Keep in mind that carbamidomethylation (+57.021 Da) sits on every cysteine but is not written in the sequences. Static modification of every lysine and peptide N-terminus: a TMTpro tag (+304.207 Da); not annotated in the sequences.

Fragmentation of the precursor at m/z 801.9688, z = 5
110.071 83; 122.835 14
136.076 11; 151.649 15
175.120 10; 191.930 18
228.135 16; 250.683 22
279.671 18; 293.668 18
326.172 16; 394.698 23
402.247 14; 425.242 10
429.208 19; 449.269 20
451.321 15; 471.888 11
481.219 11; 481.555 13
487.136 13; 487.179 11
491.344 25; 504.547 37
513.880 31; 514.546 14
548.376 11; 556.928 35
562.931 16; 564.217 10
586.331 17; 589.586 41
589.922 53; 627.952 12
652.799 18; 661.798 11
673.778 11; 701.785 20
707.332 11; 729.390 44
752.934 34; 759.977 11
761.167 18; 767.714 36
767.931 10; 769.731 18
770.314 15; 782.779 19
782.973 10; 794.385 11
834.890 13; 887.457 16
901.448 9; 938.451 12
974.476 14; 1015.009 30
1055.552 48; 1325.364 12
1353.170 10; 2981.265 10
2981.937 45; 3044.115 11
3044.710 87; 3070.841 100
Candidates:
1) SGHSDS(ph)N(deam)GFAGHINLPDLVQQS(ph)HSPAGTPTEGLGR 90%
Formula: C157[13C]7H256N48[15N]2O63P2
Mass error: +1.5 ppm
Matched intensity: 41%
Bond coverage: 12 of 34
Observed mass: 4004.808 Da
What each peak is: 175.120 -> y1; 402.247 -> y4; 729.390 -> y7; 887.457 -> y9; 1055.552 -> y11; 449.269 -> b2; 586.331 -> b3; 293.668 -> b3(2+); 394.698 -> b5(2+); 564.217 -> b8(2+); 701.785 -> b11(2+); 770.314 -> b12(2+); 513.880 -> b12(3+); 589.586 -> b14(3+); 1015.009 -> y20-98(2+); 429.208 -> b6-98(2+); 652.799 -> b11-98(2+); 834.890 -> b14-98(2+); 228.135 -> internal GLG; 326.172 -> internal LPD; 425.242 -> internal PDLV; 110.071 -> Imm-H; 589.922 -> b14(3+) 13C

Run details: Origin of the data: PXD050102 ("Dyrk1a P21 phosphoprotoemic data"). Source species: Mus musculus. The peptides come from proteins digested with trypsin. Mass spectrometer Orbitrap Fusion, fragmentation HCD.